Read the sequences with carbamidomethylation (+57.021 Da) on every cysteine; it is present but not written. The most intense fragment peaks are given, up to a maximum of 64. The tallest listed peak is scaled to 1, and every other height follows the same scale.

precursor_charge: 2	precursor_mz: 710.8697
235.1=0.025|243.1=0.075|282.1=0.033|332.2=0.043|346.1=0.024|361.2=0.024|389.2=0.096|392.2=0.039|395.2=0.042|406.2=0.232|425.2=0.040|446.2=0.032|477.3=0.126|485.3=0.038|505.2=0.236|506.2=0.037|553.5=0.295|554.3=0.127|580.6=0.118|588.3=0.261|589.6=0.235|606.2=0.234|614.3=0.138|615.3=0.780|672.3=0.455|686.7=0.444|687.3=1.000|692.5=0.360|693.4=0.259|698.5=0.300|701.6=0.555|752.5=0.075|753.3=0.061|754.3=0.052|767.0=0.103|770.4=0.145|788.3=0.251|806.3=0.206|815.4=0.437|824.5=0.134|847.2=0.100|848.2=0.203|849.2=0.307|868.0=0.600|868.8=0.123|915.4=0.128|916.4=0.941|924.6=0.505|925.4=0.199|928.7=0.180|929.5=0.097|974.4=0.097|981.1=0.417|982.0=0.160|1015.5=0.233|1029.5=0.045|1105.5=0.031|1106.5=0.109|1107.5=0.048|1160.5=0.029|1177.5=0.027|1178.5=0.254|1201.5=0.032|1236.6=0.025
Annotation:
y2 +FR[Label:13C(6)15N(4)] 332.2
y3 +G 389.2
y5 +PE 615.3
y7 +VT 815.4
y8 +T 916.4
y9 +V 1015.5
y10 +Y 1178.5
y10(2+) 589.6
b2 +IE 243.1
b3 +Y 406.2
b4 +V 505.2
b5 +T 606.2
b7 +VT 806.3
b11 1236.6
y10-H2O 1160.5
b5-H2O 588.3
b6-H2O 687.3
b7-H2O 788.3
a4 477.3
p-H2O(2+) 701.6
b4 13C 506.2
Shortlist:
#1 IEYVTVTPEGFR[Label:13C(6)15N(4)] 0.99
Modified residues: a heavy SILAC label on R12
Chemical formula: C59[13C]6H99N11[15N]4O20
Bonds covered: 8 of 11
Taxon: Homo sapiens
Stretches of unproven order: I1-E2, V6-T7, P8-E9

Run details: Derived from Homo sapiens. The sample: strain: 293T; material: cell lysate; extract: streptavidin affinity purification. Enzyme: trypsin. Instrument for these spectra: LTQ Orbitrap Velos. Low-resolution MS/MS; allow 0.5 m/z on fragment masses.